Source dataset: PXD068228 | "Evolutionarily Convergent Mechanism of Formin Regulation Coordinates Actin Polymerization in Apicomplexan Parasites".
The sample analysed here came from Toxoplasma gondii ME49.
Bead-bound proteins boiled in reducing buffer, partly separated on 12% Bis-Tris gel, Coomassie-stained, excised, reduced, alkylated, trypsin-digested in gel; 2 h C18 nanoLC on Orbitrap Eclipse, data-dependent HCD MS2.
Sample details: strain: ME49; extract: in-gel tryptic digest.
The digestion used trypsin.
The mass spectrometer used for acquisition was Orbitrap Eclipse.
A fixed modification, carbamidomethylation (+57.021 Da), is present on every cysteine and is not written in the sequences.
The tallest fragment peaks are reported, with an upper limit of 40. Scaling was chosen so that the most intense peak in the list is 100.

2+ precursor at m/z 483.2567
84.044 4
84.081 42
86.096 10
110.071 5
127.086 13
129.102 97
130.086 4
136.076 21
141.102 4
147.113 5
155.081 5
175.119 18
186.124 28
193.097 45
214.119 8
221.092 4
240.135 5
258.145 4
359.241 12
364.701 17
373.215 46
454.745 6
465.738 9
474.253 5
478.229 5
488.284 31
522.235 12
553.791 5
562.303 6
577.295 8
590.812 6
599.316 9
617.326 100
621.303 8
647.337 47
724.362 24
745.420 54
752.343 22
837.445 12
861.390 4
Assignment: GYKEEALR, 0.99
Molecular formula: C42H68N12O14 | Error: +1.1 ppm | Matched intensity: 57% | Bond coverage: 6 of 7 | From protein: Beta'-coat protein (TGME49_235020, S8GEA9) | Protein positions: 683-690 | Observed mass: 964.499 Da
Fragment ions: 617.326 (y5); 745.420 (y6); 373.215 (y6++); 193.097 (a2); 84.081 (immonium K-NH3); 488.284 (y4); 136.076 (immonium Y); 175.119 (y1); 364.701 (y6-NH3++); 359.241 (y3); 86.096 (immonium L/I); 599.316 (y5-H2O); 454.745 (y7++); 478.229 (b4); 474.253 (p-H2O++); 240.135 (int(KE-H2O)); 258.145 (int(KE)); 221.092 (b2); 84.044 (immonium E-H2O)